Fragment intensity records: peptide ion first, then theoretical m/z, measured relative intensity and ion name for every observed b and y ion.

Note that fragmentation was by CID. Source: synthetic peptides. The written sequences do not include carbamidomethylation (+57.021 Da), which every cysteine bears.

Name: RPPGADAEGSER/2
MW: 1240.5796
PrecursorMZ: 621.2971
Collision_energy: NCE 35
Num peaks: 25
175.119 2 y1
254.161 20 b2
304.162 4 y2
333.172 2 b7++
397.693 1 b8++
426.204 2 b9++
448.215 46 y4
469.720 2 b10++
479.272 4 b5
494.720 8 y10++
534.241 4 b11++
543.247 32 y11++
577.258 15 y5
594.299 92 b6
648.295 100 y6
665.337 5 b7
763.322 5 y7
794.379 39 b8
834.359 4 y8
851.401 8 b9
891.380 6 y9
938.433 8 b10
988.433 32 y10
1067.475 30 b11
1085.486 36 y11

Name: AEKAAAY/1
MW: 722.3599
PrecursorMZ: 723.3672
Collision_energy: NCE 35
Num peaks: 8
253.118 2 y2
324.155 1 y3
329.182 6 b3
400.219 21 b4
471.256 42 b5
523.287 15 y5
542.293 100 b6
652.330 1 y6

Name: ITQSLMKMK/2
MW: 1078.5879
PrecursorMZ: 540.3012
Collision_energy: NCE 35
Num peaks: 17
215.139 13 b2
278.153 11 y2
325.690 9 y5++
343.198 2 b3
369.206 2 y6++
406.248 13 y3
430.230 4 b4
433.235 33 y7++
467.248 24 b8++
483.759 91 y8++
650.373 13 y5
674.354 7 b6
737.405 54 y6
802.449 4 b7
865.463 52 y7
933.490 100 b8
966.511 11 y8

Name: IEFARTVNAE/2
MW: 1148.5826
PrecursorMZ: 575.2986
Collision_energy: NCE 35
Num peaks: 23
219.098 11 y2
243.134 32 b2
333.140 17 y3
345.182 2 y6++
380.701 1 y7++
390.202 6 b3
409.232 1 b7++
432.209 4 y4
454.235 16 y8++
461.239 4 b4
466.253 9 b8++
501.772 46 b9++
518.757 2 y9++
533.257 6 y5
617.341 14 b5
689.358 16 y6
718.388 10 b6
760.395 22 y7
817.457 56 b7
907.463 100 y8
931.500 37 b8
1002.537 26 b9
1036.506 5 y9